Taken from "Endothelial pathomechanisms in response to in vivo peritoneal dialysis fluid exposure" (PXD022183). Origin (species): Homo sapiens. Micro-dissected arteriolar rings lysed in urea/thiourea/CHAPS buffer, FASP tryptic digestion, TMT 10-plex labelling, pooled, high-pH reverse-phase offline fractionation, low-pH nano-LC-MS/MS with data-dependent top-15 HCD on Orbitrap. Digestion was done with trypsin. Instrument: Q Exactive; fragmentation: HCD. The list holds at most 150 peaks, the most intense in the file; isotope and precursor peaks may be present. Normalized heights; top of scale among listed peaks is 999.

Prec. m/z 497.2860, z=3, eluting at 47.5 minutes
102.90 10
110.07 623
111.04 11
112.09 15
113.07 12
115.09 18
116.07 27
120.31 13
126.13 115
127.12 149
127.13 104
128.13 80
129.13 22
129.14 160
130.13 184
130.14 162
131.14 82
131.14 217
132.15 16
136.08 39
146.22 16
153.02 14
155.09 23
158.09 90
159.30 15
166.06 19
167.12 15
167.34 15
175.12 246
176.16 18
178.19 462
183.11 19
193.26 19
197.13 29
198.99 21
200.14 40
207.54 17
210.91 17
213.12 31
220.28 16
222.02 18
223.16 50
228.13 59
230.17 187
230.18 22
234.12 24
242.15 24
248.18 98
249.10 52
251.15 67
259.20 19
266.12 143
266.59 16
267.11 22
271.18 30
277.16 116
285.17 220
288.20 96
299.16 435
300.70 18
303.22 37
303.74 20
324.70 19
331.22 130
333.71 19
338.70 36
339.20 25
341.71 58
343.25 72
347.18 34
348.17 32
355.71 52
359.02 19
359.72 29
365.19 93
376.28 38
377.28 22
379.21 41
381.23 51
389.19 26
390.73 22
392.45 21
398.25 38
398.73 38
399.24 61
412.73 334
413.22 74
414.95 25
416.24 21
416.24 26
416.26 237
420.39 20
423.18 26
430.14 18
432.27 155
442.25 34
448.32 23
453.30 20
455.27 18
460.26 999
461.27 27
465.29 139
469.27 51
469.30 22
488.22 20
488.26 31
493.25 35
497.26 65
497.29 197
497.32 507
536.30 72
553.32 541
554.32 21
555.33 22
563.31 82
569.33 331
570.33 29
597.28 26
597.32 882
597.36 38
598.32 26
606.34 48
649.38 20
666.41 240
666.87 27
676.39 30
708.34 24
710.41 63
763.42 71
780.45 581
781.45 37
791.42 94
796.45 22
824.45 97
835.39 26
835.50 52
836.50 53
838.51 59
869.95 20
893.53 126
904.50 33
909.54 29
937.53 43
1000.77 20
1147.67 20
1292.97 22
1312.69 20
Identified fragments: y1 at 175.12 | y2 at 288.20 | y3 at 416.26 | y4 at 553.32 | y4++ at 277.16 | y5 at 666.41 | y5++ at 333.71 | y6 at 780.45 | y6++ at 390.73 | y7 at 893.53 | b1 at 331.22 | b2 at 460.26 | b3 at 597.32 | b3++ at 299.16 | b4 at 710.41 | b4++ at 355.71 | b5 at 824.45 | b5++ at 412.73 | b6 at 937.53 | b6++ at 469.27 | y1-NH3 at 158.09 | y2-NH3 at 271.18 | y3-H2O at 398.25 | y3-NH3 at 399.24 | y4-NH3 at 536.30 | y5-NH3 at 649.38 | y6-NH3 at 763.42 | b2-H2O at 442.25 | a1 at 303.22 | a2 at 432.27 | a3 at 569.33 | a5 at 796.45 | a6 at 909.54 | prec+++ at 497.29 | int. IN-CO at 200.14 | int. HI-CO at 223.16 | int. IN at 228.13 | int. QL at 242.15 | int. EH-H2O at 249.10 | int. HI at 251.15 | int. HQ at 266.12 | int. EH at 267.11 | int. HIN at 365.19 | int. IHQ at 379.21 | int. NIHQ at 493.25 | H immonium at 110.07 | R-NH3 immonium at 112.09 | intact tag at 230.17 | reporter ion at 126.13 | reporter ion at 127.12 | reporter ion at 127.13 | reporter ion at 128.13 | reporter ion at 129.13 | reporter ion at 129.14 | reporter ion at 130.13 | reporter ion at 130.14 | reporter ion at 131.14 | reporter ion at 131.14 | reporter ion 13C at 132.15 | b2 13C at 461.27 | y4 13C at 554.32 | a3 13C at 570.33 | b3 13C at 598.32 | y6 13C at 781.45
Assignment: [+229.1629]-TEHINIHQLR (near certain, 99%)
Modified residues: a TMT 6/10/11-plex tag on the N-terminus
Calculated mass: 1488.8364 Da
Error: -0.2 ppm
Backbone bonds with an ion: 9 of 9
From protein: Hematopoietic lineage cell-specific protein (HCLS1, P14317)
Residues: 49-58
Species: Homo sapiens